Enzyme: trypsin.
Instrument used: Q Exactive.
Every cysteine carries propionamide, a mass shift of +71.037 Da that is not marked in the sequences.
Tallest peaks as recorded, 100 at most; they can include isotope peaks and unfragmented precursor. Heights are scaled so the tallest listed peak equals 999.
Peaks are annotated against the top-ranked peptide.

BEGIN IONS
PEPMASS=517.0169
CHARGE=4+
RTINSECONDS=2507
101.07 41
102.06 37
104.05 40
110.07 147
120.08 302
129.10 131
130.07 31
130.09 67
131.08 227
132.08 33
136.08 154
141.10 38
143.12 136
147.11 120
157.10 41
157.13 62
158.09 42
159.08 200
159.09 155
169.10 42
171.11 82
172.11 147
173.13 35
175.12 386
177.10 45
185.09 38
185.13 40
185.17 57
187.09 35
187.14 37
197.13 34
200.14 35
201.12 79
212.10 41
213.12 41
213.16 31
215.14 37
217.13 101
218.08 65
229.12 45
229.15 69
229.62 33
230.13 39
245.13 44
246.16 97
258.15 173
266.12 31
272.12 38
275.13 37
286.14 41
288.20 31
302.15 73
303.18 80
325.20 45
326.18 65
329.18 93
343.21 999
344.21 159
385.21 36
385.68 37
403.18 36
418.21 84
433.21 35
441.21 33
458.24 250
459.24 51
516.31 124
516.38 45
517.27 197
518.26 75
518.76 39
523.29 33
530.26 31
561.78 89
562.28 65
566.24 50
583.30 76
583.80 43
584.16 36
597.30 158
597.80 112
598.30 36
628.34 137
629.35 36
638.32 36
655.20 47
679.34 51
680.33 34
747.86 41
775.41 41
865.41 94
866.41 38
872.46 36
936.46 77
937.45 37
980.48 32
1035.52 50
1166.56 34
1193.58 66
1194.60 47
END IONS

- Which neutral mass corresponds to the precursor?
  It comes to 2064.038 Da, via (m/z − 1.00728) × 4.

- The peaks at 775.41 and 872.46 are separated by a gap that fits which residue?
  The residue matching the gap of 97.05 is proline (P), residue mass 97.05.

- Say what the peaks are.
  175.12 is y1 +R, 246.16 is y2 +A, 343.21 is y3 +P, 172.11 is y3++, 458.24 is y4 +D, 775.41 is y7 +FGI, 872.46 is y8 +P, 159.08 is b2 +SA, 258.15 is b3 +V, 329.18 is b4 +A, 628.34 is b6 +WL, 561.78 is b10++, 1193.58 is b11 +A, 597.30 is b11++, 747.86 is b14++ +PFG, 158.09 is y1-NH3, 325.20 is y3-H2O, 326.18 is y3-NH3, 441.21 is y4-NH3, 131.08 is a2, 141.10 is int AP-CO, 143.12 is int AV-CO, 169.10 is int AP, 171.11 is int AV, 201.12 is int ID-CO, 217.13 is int PF-CO, 229.12 is int ID, 245.13 is int PF, 266.12 is int HGA, 275.13 is int HH, 286.14 is int GID, 302.15 is int PFG, 403.18 is int HHGA, 433.21 is int FGID, 530.26 is int PFGID, 110.07 is immonium H, 120.08 is immonium F, 136.08 is immonium Y, 159.09 is immonium W, 344.21 is y3 isotope, 459.24 is y4 isotope, 562.28 is b10++ isotope, 597.80 is b11++ isotope, 598.30 is b11++ 2nd isotope, 629.35 is b6 isotope

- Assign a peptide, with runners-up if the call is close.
  SAVAWLYHHGAPFGIDPAR (0.99)

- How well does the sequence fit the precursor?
  That is an error of +2.7 ppm, since the calculated m/z is 517.0155.

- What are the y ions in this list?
  y1, y2, y3, y4, y7 and y8.

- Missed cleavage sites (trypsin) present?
  None present.